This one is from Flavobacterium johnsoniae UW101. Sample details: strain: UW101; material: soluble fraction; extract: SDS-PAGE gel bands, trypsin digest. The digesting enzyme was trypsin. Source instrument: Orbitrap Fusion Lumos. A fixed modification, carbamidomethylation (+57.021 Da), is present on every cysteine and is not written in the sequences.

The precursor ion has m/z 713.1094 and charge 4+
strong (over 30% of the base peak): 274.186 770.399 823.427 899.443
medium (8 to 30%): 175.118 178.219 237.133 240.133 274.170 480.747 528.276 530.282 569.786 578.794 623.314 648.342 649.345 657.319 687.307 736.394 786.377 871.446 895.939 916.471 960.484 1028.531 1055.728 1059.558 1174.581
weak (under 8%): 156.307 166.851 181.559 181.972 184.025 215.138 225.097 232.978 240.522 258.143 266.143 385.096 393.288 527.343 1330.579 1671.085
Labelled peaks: 175.12 (y1), 225.10 (HS internal), 237.13 (VH internal), 240.13 (EK-18 internal), 258.14 (EK internal), 274.19 (y2), 480.75 (y8^2+), 528.28 (b4), 530.28 (y9^2+), 569.79 (b9-18^2+), 578.79 (b9^2+), 623.31 (y5), 657.32 (b5), 736.39 (y6), 770.40 (b6), 823.43 (y7), 871.45 (a7), 895.94 (b15^2+), 899.44 (b7), 960.48 (y8), 1059.56 (y9), 1174.58 (y10)
Rank 1: ERLEELEKELSAFTDVHSLSFDVR
Estimated confidence: 0.99
Mods: none; Formula: C125H197N33O43; Theoretical neutral mass: 2848.4243 Da; Error: -5.5 ppm; Explained intensity: 70%; Backbone bonds with an ion: 13 of 23; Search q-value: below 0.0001; Protein match: Short-chain dehydrogenase/reductase SDR (Fjoh_0713, A5FM21); Organism: Flavobacterium johnsoniae; Measured neutral mass: 2848.408 Da; Order not fixed by the main ion series: E1-E4, K8-E9, L10-T14, S20-D22